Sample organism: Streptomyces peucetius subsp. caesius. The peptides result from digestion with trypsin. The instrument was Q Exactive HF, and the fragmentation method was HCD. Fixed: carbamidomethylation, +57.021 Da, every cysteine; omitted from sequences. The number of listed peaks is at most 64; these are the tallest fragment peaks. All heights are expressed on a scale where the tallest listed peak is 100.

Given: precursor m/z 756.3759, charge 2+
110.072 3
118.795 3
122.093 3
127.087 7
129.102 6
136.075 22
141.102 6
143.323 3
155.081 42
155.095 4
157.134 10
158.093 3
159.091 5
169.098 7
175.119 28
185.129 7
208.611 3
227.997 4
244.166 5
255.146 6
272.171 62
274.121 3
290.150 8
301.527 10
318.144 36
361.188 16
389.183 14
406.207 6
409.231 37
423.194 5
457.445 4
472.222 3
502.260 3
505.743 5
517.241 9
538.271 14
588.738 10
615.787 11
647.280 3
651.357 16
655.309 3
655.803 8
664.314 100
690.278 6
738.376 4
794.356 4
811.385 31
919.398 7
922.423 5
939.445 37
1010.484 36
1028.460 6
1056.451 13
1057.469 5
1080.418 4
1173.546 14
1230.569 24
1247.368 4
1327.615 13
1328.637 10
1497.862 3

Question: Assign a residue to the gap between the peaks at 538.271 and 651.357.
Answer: A gap of 113.086 fits leucine or isoleucine (L/I), residue mass 113.084.

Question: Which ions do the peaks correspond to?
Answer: 175.119 is y1 +R, 272.171 is y2 +P, 409.231 is y3 +H, 538.271 is y4 +E, 651.357 is y5 +L, 811.385 is y6 +C, 939.445 is y7 +Q, 1010.484 is y8 +A, 505.743 is y8^2+, 1173.546 is y9 +Y, 1230.569 is y10 +G, 615.787 is y10^2+, 1327.615 is y11 +P, 664.314 is y11^2+, 185.129 is b2 +LA, 158.093 is y1-17, 255.146 is y2-17, 794.356 is y6-17, 922.423 is y7-17, 655.309 is y11-18^2+, 655.803 is y11-17^2+, 157.134 is a2, 127.087 is int. PG-28, 141.102 is int. AP-28, 155.081 is int. PG, 169.098 is int. AP, 274.121 is int. CL, 318.144 is int. PGY, 389.183 is int. APGY, 517.241 is int. PGYAQ, 110.072 is imm H, 136.075 is imm Y

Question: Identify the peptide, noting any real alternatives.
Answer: LAPGYAQCLEHPR
ID confidence: 99%